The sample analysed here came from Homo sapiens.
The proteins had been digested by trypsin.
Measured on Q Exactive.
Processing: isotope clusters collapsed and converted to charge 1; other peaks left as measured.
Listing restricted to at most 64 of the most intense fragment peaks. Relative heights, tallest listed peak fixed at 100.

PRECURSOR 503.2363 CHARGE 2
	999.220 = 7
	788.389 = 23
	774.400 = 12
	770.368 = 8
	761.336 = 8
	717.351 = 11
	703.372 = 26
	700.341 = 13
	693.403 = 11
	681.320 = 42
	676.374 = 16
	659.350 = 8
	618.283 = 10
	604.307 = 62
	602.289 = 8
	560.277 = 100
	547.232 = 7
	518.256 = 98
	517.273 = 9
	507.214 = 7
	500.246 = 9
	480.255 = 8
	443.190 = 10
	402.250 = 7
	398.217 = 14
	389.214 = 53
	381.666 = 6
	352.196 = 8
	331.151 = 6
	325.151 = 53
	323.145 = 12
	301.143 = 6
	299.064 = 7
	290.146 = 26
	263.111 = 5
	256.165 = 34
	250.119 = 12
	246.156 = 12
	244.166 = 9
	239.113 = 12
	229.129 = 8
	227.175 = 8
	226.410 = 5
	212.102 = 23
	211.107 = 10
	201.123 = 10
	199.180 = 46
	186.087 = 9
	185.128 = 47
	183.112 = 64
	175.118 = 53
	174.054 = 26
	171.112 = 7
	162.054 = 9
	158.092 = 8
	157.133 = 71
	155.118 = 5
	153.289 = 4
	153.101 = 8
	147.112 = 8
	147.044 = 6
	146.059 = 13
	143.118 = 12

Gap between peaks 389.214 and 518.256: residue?
Peak-to-peak difference 129.042; matches glutamate (E), residue mass 129.043.

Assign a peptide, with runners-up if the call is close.
(-17.03)-QVNYEVDR
ID confidence: confident, 99%

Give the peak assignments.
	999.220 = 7 unknown
	788.389 = 23 unknown
	774.400 = 12 unknown
	770.368 = 8 unknown
	761.336 = 8 unknown
	717.351 = 11 unknown
	703.372 = 26 unknown
	700.341 = 13 unknown
	693.403 = 11 unknown
	681.320 = 42 y5
	676.374 = 16 unknown
	659.350 = 8 unknown
	618.283 = 10 unknown
	604.307 = 62 unknown
	602.289 = 8 unknown
	560.277 = 100 unknown
	547.232 = 7 unknown
	518.256 = 98 y4
	517.273 = 9 unknown
	507.214 = 7 unknown
	500.246 = 9 y4-H2O
	480.255 = 8 unknown
	443.190 = 10 unknown
	402.250 = 7 unknown
	398.217 = 14 unknown
	389.214 = 53 y3
	381.666 = 6 unknown
	352.196 = 8 unknown
	331.151 = 6 unknown
	325.151 = 53 b3
	323.145 = 12 unknown
	301.143 = 6 unknown
	299.064 = 7 unknown
	290.146 = 26 y2
	263.111 = 5 unknown
	256.165 = 34 unknown
	250.119 = 12 unknown
	246.156 = 12 unknown
	244.166 = 9 unknown
	239.113 = 12 unknown
	229.129 = 8 unknown
	227.175 = 8 unknown
	226.410 = 5 unknown
	212.102 = 23 unknown
	211.107 = 10 b2
	201.123 = 10 unknown
	199.180 = 46 unknown
	186.087 = 9 unknown
	185.128 = 47 unknown
	183.112 = 64 a2
	175.118 = 53 y1
	174.054 = 26 unknown
	171.112 = 7 unknown
	162.054 = 9 unknown
	158.092 = 8 y1-NH3
	157.133 = 71 unknown
	155.118 = 5 unknown
	153.289 = 4 unknown
	153.101 = 8 unknown
	147.112 = 8 unknown
	147.044 = 6 unknown
	146.059 = 13 unknown
	143.118 = 12 unknown

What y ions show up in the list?
y1, y2, y3, y4 and y5.

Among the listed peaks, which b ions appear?
b2 and b3.

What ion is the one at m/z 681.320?
That's y5 at m/z 681.320, in other words the last 5 residues (YEVDR), charge 1+.

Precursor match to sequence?
Theoretical m/z = 503.2354, thus error = +1.7 ppm.